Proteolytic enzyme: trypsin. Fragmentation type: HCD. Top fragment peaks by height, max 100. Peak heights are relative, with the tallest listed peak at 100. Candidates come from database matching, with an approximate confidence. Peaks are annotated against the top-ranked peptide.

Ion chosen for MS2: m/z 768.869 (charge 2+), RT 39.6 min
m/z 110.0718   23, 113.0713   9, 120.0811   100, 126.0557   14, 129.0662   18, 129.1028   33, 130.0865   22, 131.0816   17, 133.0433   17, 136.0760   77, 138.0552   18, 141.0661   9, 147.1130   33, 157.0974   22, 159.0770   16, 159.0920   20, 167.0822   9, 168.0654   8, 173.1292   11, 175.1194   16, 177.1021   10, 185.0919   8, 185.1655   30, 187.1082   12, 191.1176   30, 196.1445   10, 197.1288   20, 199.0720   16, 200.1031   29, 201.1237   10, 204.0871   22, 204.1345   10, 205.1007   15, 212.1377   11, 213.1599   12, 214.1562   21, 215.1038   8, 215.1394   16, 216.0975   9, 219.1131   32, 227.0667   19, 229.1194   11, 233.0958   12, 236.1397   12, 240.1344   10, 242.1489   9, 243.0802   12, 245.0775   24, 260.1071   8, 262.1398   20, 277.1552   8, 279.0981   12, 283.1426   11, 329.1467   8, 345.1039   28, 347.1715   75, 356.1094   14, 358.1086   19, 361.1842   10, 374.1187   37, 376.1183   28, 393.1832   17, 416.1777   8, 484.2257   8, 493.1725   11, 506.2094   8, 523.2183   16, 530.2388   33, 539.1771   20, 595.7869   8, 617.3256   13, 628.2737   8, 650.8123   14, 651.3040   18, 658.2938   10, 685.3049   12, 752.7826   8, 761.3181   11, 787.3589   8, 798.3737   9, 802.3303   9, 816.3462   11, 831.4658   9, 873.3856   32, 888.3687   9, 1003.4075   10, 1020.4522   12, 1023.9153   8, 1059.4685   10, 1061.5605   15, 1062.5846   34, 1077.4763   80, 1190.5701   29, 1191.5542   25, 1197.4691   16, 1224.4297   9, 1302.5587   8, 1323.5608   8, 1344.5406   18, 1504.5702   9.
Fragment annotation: y1 = 147.1130 | y2 = 262.1398 | y3 = 393.1832 | y4 = 530.2388 | y5 = 658.2938 | y7 = 873.3856 | y8 = 1020.4522 | y9 = 1077.4763 | y10 = 1190.5701 | y10^2+ = 595.7869 | b2 = 219.1131 | b3 = 347.1715 | y1-H2O = 129.1028 | y1-NH3 = 130.0865 | y9-H2O = 1059.4685 | y11-H2O^2+ = 650.8123 | y11-NH3^2+ = 651.3040 | a2 = 191.1176 | imm H = 110.0718 | imm F = 120.0811
Sequence: FAQIGFSQQHMDK
Conf.: confident
Elemental formula: C68H101N19O20S
Calculated monoisotopic mass: 1535.7191 Da
Explained intensity: 35%
Bond coverage: 10 of 12
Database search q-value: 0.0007